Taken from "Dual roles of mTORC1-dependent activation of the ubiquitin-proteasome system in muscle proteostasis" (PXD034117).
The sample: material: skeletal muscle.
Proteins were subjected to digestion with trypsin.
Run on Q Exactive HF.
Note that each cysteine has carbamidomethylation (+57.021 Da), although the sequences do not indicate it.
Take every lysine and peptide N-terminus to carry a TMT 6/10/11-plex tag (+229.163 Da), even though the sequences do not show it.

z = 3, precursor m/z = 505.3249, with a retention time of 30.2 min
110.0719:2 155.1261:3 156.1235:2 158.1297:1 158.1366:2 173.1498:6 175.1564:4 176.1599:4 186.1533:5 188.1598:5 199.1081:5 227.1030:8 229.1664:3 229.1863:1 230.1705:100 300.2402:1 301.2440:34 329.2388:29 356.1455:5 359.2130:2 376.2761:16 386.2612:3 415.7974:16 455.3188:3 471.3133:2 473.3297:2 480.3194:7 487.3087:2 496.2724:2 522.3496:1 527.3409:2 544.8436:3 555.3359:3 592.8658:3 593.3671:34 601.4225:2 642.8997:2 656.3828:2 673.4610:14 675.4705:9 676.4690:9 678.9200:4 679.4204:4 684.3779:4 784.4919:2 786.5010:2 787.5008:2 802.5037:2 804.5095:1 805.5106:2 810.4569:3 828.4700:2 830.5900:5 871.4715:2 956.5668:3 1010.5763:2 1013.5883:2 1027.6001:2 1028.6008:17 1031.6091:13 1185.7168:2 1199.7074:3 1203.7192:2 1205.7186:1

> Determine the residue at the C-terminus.
K, lysine.

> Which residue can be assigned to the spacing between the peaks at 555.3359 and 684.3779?
Gap: 129.0420 | Match: glutamate (E) | Residue mass: 129.0426

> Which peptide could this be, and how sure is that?
#1 VPEEPKK (prob. 0.99)

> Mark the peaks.
230.1705 is tag ion, 301.2440 is a1, 593.3671 is y6++, 329.2388 is b1, 415.7974 is y3++, 376.2761 is y1, 480.3194 is y4++, 356.1455 is PEE internal, 830.5900 is y3, 684.3779 is b4, 555.3359 is b3, 810.4569 is PEEPK internal, 544.8436 is y5++, 471.3133 is y4-H2O++, 656.3828 is a4, 527.3409 is a3, 1185.7168 is y6